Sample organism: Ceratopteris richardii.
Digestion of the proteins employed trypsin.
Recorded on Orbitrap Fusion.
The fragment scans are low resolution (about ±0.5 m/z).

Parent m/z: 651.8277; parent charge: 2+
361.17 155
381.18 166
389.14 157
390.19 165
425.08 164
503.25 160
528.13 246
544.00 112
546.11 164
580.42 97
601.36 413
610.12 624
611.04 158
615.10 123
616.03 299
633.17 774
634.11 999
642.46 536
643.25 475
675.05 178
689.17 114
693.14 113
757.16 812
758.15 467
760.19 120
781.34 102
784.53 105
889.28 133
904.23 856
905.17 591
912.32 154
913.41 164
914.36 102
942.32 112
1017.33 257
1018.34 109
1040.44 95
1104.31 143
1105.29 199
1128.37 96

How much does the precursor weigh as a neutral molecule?
1301.641 Da, where the mass equals 2 times (m/z − 1.00728).

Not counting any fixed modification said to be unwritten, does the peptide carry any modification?
The answer is no.

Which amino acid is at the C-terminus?
Arginine, written R.

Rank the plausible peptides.
TPSLFFGQSYR [very strong, 99%]

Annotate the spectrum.
y3 = 425.08, y5 = 610.12, y6 = 757.16, y7 = 904.23, y8 = 1017.33, y9 = 1104.31, y10++ = 601.36, b5 = 546.11, b6 = 693.14, b10 = 1128.37, b5-H2O = 528.13, prec-H2O++ = 642.46, y5 isotope = 611.04, y6 isotope = 758.15, y7 isotope = 905.17, y8 isotope = 1018.34

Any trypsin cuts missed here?
The peptide contains none.

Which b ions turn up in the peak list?
b5, b6 and b10.